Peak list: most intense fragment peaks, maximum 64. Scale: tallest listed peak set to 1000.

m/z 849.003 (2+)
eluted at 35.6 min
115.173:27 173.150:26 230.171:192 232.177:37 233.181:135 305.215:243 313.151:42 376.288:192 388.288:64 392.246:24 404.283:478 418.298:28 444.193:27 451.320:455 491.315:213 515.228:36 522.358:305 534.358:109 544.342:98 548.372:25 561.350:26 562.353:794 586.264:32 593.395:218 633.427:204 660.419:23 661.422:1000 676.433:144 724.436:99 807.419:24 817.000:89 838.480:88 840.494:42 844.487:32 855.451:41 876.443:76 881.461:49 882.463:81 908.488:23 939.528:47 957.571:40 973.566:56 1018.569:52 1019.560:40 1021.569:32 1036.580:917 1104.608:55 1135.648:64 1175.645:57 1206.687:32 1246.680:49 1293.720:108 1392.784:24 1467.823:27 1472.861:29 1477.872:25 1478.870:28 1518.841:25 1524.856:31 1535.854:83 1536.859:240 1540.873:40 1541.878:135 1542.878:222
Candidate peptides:
1. (+304.21)-VSAVPTNMAAK(+304.21) 99%
Mods: a TMTpro tag on the N-terminus and a TMTpro tag on K11
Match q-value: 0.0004
Protein's organism: Homo sapiens
Measured neutral mass: 1695.991 Da
Fragment matches:
mz,ion
661.422,b4
1036.580,y7
562.353,b3
404.283,b1
451.320,y1
522.358,y2
305.215,tag ion
593.395,y3
491.315,b2
633.427,a4
376.288,a1
534.358,a3
1293.720,y10
724.436,y4
544.342,b3-H2O
838.480,y5
1135.648,y8
1175.645,b9
973.566,b7
1104.608,b8
1018.569,y7-H2O
1246.680,b10
939.528,y6
840.494,precursor-NH3^2+
313.151,int. PTN
1019.560,y7-NH3
515.228,int. PTNMA
586.264,int. PTNMAA
1206.687,y9
444.193,int. PTNM

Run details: The sample under study is from Homo sapiens. The sample: material: cells; health: childhood B cell precursor acute lymphoblastic leukemia; extract: soluble protein after heat treatment; fraction: 56. The protease used was trypsin. Recorded with HCD fragmentation (instrument: Q Exactive HF).